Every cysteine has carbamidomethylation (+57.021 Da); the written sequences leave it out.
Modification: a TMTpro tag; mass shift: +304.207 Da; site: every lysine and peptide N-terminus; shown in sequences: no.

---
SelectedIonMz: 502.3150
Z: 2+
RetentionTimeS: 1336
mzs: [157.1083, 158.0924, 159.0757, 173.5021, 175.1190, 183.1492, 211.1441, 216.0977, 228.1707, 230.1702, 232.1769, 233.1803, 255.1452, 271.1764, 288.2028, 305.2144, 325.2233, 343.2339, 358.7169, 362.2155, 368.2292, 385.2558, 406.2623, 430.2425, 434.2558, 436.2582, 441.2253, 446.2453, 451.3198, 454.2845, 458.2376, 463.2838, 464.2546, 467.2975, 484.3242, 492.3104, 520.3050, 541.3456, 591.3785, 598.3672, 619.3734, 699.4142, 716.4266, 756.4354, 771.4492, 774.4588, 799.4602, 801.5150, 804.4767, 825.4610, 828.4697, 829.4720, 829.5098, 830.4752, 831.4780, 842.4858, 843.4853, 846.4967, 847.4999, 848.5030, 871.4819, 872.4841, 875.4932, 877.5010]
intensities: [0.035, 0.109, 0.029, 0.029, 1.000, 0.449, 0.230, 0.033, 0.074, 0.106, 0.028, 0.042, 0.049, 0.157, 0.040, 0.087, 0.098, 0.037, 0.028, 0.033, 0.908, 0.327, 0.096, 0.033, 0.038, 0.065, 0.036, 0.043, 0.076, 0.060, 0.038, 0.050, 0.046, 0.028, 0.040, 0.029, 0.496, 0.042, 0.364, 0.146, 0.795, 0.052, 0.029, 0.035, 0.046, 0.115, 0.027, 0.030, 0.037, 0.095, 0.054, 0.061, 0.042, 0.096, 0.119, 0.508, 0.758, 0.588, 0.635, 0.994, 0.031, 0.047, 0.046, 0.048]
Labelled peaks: 175.1190 is y1 +R; 288.2028 is y2 +I; 385.2558 is y3 +P; 484.3242 is y4 +V; 541.3456 is y5 +G; 271.1764 is y5++; 598.3672 is y6 +G; 406.2623 is b1 +T; 463.2838 is b2 +G; 520.3050 is b3 +G; 619.3734 is b4 +V; 716.4266 is b5 +P; 829.5098 is b6 +I; 157.1083 is y1-H2O; 158.0924 is y1-NH3; 368.2292 is y3-NH3; 467.2975 is y4-NH3; 492.3104 is a3; 591.3785 is a4; 801.5150 is a6; 305.2144 is tag ion
Leading candidate: TGGVPIR (0.99)
Mods: only the fixed ones
Molecular formula: C38[13C]7H79N11[15N]2O12
Theoretical neutral mass: 1002.6147 Da
Explained intensity: 44%
Backbone bonds with an ion: 6 of 6
Order taken from the database: none

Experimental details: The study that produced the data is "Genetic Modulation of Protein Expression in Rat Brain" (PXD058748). The biological material was derived from Rattus norvegicus. Sample details: material: whole brain. Digest: trypsin. Instrument: Orbitrap Fusion (fragmentation by HCD).